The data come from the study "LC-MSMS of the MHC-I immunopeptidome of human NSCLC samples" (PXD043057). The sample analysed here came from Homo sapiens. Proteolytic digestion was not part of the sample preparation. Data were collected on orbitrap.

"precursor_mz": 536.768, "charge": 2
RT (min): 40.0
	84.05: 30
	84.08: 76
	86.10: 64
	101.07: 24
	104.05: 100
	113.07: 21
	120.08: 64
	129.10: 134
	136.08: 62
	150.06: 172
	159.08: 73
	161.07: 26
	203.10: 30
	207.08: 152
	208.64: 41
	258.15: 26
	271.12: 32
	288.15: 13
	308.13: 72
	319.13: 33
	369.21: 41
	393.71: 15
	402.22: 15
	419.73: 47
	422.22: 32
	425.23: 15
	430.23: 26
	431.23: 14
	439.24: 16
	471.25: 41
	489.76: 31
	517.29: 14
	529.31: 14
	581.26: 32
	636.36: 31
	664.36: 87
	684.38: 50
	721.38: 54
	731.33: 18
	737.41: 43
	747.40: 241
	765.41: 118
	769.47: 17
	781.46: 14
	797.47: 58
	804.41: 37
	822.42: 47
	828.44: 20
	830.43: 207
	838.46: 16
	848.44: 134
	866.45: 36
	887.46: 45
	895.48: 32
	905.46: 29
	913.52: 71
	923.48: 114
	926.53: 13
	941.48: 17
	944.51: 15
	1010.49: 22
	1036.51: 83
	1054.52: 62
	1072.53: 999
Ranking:
#1 MRKTFTTGM | 99%
Monoisotopic mass: 1071.5205 Da
Intensity explained: 61%
Bonds covered: 7 of 8
Source protein: Unconventional myosin-XVIIIa (MYO18A, Q92614)
Matched peaks:
	84.05: 30 (?)
	84.08: 76 (immonium K-NH3)
	86.10: 64 (?)
	101.07: 24 (?)
	104.05: 100 (immonium M)
	113.07: 21 (?)
	120.08: 64 (immonium F)
	129.10: 134 (?)
	136.08: 62 (?)
	150.06: 172 (y1)
	159.08: 73 (?)
	161.07: 26 (?)
	203.10: 30 (?)
	207.08: 152 (y2)
	208.64: 41 (?)
	258.15: 26 (?)
	271.12: 32 (b2-NH3)
	288.15: 13 (b2)
	308.13: 72 (y3)
	319.13: 33 (?)
	369.21: 41 (?)
	393.71: 15 (?)
	402.22: 15 (?)
	419.73: 47 (?)
	422.22: 32 (?)
	425.23: 15 (?)
	430.23: 26 (?)
	431.23: 14 (?)
	439.24: 16 (?)
	471.25: 41 (y8++)
	489.76: 31 (?)
	517.29: 14 (b4)
	529.31: 14 (?)
	581.26: 32 (?)
	636.36: 31 (a5)
	664.36: 87 (b5)
	684.38: 50 (?)
	721.38: 54 (?)
	731.33: 18 (?)
	737.41: 43 (a6)
	747.40: 241 (b6-H2O)
	765.41: 118 (b6)
	769.47: 17 (?)
	781.46: 14 (?)
	797.47: 58 (?)
	804.41: 37 (?)
	822.42: 47 (?)
	828.44: 20 (?)
	830.43: 207 (?)
	838.46: 16 (a7)
	848.44: 134 (b7-H2O)
	866.45: 36 (b7)
	887.46: 45 (?)
	895.48: 32 (a8)
	905.46: 29 (b8-H2O)
	913.52: 71 (?)
	923.48: 114 (b8)
	926.53: 13 (?)
	941.48: 17 (y8)
	944.51: 15 (?)
	1010.49: 22 (?)
	1036.51: 83 (?)
	1054.52: 62 (?)
	1072.53: 999 (p)